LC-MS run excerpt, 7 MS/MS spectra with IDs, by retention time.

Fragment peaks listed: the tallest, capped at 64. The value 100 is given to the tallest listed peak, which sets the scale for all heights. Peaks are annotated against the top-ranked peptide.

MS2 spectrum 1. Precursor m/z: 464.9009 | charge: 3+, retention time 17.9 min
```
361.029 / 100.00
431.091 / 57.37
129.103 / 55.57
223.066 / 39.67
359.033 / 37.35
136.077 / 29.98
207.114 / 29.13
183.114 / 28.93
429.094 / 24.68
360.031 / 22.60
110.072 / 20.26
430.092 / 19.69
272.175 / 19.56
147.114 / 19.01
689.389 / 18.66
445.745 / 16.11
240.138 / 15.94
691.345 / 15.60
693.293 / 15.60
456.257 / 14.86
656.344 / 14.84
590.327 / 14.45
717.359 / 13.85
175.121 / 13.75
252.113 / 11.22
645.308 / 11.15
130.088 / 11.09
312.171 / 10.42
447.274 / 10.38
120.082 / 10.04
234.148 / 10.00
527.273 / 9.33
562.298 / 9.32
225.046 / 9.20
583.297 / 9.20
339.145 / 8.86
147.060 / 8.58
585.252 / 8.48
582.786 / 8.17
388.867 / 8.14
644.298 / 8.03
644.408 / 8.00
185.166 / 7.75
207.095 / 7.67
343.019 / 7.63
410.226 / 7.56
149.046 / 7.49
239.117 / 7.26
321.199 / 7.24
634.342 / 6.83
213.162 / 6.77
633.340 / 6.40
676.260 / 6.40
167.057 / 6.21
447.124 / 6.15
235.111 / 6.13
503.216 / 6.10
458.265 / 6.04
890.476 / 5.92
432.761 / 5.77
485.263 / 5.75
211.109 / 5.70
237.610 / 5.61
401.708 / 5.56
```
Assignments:
- 136.077: imm Y
- 175.121: y(1)
- 183.114: a(2)
- 211.109: b(2)
- 401.708: y(7)-17^2
- 410.226: y(7)^2
- 445.745: y(8)^2
- 447.274: y(4)
- 503.216: b(4)
- 527.273: y(9)^2
- 562.298: y(5)
- 582.786: y(10)-18^2
- 691.345: y(6)
- 890.476: y(8)
Leading candidate: (-17.03)-QVEYAKEDGSKR
Assignment confidence: very high, 99%
Molecular formula: C59H93N17O22; Calculated monoisotopic mass: 1391.6681 Da; Precursor error: +9.2 ppm; Backbone bonds with an ion: 8 of 11; Measured neutral mass: 1391.681 Da

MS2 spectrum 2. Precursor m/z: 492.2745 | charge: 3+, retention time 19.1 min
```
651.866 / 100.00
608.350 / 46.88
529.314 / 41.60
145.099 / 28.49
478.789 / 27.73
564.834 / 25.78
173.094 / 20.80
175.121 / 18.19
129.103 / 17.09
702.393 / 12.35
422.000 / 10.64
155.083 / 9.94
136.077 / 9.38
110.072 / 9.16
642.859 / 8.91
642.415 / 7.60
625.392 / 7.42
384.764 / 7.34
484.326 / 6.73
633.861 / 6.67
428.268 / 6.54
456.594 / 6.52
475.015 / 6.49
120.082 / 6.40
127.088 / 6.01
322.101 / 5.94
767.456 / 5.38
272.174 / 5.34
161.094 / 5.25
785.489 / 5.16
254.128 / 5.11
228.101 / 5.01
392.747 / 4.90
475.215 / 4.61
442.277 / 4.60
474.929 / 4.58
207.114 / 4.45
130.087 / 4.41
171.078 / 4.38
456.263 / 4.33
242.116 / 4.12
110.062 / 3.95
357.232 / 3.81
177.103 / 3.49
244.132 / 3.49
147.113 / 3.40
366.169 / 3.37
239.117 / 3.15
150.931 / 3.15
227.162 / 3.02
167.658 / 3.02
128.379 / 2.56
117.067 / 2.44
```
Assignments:
- 145.099: a(2)
- 155.083: b(2)-18
- 173.094: b(2)
- 175.121: y(1)
- 242.116: b(3)-18
- 244.132: internal TAA
- 357.232: y(6)^2
- 392.747: y(7)^2
- 428.268: y(8)^2
- 478.789: y(9)^2
- 529.314: y(10)^2
- 564.834: y(11)^2
- 608.350: y(12)^2
- 642.415: y(5)
- 642.859: y(13)-18^2
- 651.866: y(13)^2
- 702.393: y(14)^2
- 767.456: y(7)-17
Leading candidate: ATSSATTAAAPTLRR
Assignment confidence: very high, 99%
Molecular formula: C60H107N21O22; Calculated monoisotopic mass: 1473.7900 Da; Precursor error: +7.9 ppm; Backbone bonds with an ion: 11 of 14; Measured neutral mass: 1473.802 Da

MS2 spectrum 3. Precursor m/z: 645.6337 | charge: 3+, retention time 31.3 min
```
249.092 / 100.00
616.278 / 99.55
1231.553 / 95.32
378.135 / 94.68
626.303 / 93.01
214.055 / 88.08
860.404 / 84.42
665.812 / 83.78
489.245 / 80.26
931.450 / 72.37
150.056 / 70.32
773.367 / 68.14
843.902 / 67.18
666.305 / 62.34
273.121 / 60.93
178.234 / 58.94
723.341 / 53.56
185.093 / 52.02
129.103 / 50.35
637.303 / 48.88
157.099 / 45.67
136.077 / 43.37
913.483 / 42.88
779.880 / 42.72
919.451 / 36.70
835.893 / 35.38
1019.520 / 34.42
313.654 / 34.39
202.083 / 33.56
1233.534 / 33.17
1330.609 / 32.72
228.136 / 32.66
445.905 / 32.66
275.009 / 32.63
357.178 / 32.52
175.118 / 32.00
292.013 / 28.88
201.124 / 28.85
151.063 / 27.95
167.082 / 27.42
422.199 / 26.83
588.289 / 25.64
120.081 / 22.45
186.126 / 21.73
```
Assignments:
- 120.081: imm F
- 129.103: internal VG-28
- 157.099: internal VG
- 175.118: y(1)
- 185.093: b(2)-64
- 228.136: internal LN
- 249.092: b(2)
- 313.654: y(5)^2
- 357.178: internal ELN
- 378.135: b(3)
- 422.199: y(7)-17^2
- 489.245: y(4)
- 616.278: y(11)^2
- 626.303: y(5)
- 665.812: y(12)^2
- 773.367: y(6)
- 843.902: y(15)^2
- 860.404: y(7)
- 931.450: y(8)
- 1231.553: y(11)
- 1330.609: y(12)
Leading candidate: TM(+15.99)ELNVGNEASFHGQER
Assignment confidence: very high, 99%
Molecular formula: C79H123N25O30S; Calculated monoisotopic mass: 1933.8588 Da; Precursor error: +10.5 ppm; Backbone bonds with an ion: 10 of 16; Measured neutral mass: 1933.879 Da

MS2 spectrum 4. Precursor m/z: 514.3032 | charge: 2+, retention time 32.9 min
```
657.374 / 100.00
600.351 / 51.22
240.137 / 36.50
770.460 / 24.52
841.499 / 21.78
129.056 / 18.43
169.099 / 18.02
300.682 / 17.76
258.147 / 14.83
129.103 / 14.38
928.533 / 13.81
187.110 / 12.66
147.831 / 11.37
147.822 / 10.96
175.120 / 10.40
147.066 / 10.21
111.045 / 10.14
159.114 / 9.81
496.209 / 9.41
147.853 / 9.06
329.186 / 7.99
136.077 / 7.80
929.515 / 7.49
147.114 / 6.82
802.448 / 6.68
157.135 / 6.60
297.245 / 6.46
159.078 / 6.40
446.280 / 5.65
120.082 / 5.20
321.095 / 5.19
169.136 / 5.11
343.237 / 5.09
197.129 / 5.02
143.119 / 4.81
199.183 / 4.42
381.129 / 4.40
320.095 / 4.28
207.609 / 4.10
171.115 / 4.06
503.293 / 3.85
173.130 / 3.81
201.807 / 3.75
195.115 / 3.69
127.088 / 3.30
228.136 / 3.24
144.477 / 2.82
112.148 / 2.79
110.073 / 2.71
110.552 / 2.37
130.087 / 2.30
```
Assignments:
- 143.119: internal VA-28
- 159.078: internal AS
- 159.114: a(2)
- 169.099: b(2)-18
- 171.115: internal VA
- 175.120: y(1)
- 187.110: b(2)
- 240.137: b(3)-18
- 258.147: b(3)
- 329.186: internal LASG
- 657.374: y(7)
- 770.460: y(8)
- 841.499: y(9)
Leading candidate: SVALASGLPGR
Assignment confidence: high, 85%
Competing matches: VSALASGLPGR (very low, 5%)
These differ by one swap of neighbours.
Molecular formula: C44H78N14O14; Calculated monoisotopic mass: 1026.5822 Da; Precursor error: +9.4 ppm; Backbone bonds with an ion: 4 of 10; Measured neutral mass: 1026.592 Da

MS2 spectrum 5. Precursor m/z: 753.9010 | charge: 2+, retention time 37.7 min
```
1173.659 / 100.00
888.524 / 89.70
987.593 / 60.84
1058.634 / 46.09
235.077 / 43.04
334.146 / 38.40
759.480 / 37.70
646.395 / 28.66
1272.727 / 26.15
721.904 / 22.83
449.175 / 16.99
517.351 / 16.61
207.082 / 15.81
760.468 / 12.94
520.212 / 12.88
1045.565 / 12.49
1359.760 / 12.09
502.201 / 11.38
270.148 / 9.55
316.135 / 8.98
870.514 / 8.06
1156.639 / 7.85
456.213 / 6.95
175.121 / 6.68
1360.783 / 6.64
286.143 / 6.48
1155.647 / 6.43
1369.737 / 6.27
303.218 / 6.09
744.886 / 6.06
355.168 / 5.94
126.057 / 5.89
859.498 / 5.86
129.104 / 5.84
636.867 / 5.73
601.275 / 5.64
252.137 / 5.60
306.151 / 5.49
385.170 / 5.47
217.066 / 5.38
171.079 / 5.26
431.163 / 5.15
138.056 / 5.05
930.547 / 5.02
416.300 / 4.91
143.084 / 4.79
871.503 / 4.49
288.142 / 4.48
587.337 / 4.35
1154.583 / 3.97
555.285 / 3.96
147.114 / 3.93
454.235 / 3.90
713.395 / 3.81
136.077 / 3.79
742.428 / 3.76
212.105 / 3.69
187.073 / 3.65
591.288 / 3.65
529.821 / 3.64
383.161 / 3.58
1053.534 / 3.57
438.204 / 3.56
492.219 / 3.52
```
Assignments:
- 129.104: y(1)-18
- 147.114: y(1)
- 171.079: b(2)-64
- 187.073: internal DA
- 207.082: a(2)
- 217.066: b(2)-18
- 235.077: b(2)
- 270.148: b(3)-64
- 286.143: internal VDA
- 303.218: y(2)
- 306.151: a(3)
- 316.135: b(3)-18
- 334.146: b(3)
- 416.300: y(3)
- 431.163: b(4)-18
- 449.175: b(4)
- 456.213: b(5)-64
- 492.219: a(5)
- 502.201: b(5)-18
- 517.351: y(4)
- 520.212: b(5)
- 529.821: y(9)^2
- 555.285: b(6)-64
- 587.337: y(10)^2
- 601.275: b(6)-18
- 636.867: y(11)^2
- 646.395: y(5)
- 721.904: prec-64^2
- 759.480: y(6)
- 870.514: y(7)-18
- 871.503: y(7)-17
- 888.524: y(7)
- 987.593: y(8)
- 1058.634: y(9)
- 1155.647: y(10)-18
- 1156.639: y(10)-17
- 1173.659: y(10)
- 1272.727: y(11)
- 1359.760: y(12)
Leading candidate: M(+15.99)SVDAVEIETLRK
Assignment confidence: very high, 99%
Molecular formula: C63H111N17O23S; Calculated monoisotopic mass: 1505.7759 Da; Precursor error: +7.6 ppm; Backbone bonds with an ion: 12 of 12; Measured neutral mass: 1505.787 Da

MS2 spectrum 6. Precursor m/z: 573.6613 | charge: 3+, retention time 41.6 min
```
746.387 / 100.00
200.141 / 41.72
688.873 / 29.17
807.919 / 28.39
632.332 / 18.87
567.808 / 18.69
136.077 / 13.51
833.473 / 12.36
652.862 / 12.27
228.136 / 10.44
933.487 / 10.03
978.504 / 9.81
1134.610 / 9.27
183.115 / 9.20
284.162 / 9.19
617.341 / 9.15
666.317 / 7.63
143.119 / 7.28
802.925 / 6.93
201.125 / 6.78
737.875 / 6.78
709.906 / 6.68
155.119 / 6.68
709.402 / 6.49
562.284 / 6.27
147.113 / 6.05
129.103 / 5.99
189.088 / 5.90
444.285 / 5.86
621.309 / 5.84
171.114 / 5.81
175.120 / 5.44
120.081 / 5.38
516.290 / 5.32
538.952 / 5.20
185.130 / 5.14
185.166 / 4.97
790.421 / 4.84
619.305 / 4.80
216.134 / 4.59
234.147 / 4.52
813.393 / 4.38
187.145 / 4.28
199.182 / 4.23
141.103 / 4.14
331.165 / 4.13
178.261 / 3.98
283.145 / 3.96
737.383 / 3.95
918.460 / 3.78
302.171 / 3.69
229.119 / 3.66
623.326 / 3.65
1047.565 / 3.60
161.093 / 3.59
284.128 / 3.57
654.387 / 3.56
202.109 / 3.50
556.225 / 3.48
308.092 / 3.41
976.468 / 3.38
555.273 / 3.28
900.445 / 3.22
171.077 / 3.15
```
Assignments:
- 129.103: y(1)-18
- 147.113: y(1)
- 161.093: a(2)
- 171.077: b(2)-18
- 189.088: b(2)
- 284.162: b(3)-18
- 302.171: b(3)
- 444.285: y(4)
- 567.808: y(11)^2
- 617.341: y(12)^2
- 652.862: y(13)^2
- 654.387: b(7)-18
- 709.402: y(14)^2
- 709.906: y(14)^2 iso1
- 833.473: y(8)
- 1047.565: y(10)
- 1134.610: y(11)
Leading candidate: TSILAVSDVSSSKPSIK
Assignment confidence: very high, 98%
Molecular formula: C74H131N19O27; Calculated monoisotopic mass: 1717.9462 Da; Precursor error: +9.2 ppm; Backbone bonds with an ion: 9 of 16; Measured neutral mass: 1717.962 Da

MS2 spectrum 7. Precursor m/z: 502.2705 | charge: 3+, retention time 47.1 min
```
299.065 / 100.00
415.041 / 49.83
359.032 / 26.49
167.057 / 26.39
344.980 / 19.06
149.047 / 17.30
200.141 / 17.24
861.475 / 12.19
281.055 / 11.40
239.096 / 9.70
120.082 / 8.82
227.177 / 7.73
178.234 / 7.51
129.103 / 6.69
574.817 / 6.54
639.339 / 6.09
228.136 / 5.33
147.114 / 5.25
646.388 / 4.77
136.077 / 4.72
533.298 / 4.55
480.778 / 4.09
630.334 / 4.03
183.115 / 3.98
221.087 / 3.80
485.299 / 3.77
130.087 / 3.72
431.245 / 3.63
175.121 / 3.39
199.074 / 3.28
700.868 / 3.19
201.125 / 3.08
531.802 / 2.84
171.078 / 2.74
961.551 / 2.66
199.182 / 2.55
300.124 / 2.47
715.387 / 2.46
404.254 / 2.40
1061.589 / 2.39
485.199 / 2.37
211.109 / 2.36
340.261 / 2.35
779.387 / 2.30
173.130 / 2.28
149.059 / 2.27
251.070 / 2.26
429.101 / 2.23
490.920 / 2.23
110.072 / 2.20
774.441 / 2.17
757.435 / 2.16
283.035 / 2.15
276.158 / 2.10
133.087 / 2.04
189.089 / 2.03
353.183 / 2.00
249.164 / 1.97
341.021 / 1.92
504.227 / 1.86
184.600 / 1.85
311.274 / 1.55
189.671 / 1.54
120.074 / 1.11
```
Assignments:
- 129.103: y(1)-18
- 130.087: y(1)-17
- 147.114: y(1)
- 200.141: a(2)
- 211.109: b(2)-17
- 228.136: b(2)
- 276.158: y(2)
- 404.254: y(3)
- 431.245: y(7)^2
- 480.778: y(8)^2
- 533.298: y(4)
- 574.817: y(10)^2
- 630.334: y(11)-18^2
- 639.339: y(11)^2
- 646.388: y(5)
- 774.441: y(6)
- 861.475: y(7)
- 1061.589: y(9)
Leading candidate: NLESTVSQIEKEK
Assignment confidence: very high, 99%
Molecular formula: C63H109N17O25; Calculated monoisotopic mass: 1503.7781 Da; Precursor error: +7.7 ppm; Backbone bonds with an ion: 11 of 12; Measured neutral mass: 1503.790 Da

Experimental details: The sample was obtained from Homo sapiens. Flag-UHMK1 or empty vector transfected into HEK293T; anti-Flag M2 agarose pull-down overnight, washes, elution, SDS-PAGE, gel cut, in-gel digestion; LC-MS/MS on LCQ Classic ion trap. Sample details: strain: HEK293T; material: cells; extract: anti-Flag M2 immunoprecipitate, SDS-PAGE gel; method: LCQ Classic ion trap MS/MS. The digesting enzyme was trypsin. The method of fragmentation was HCD.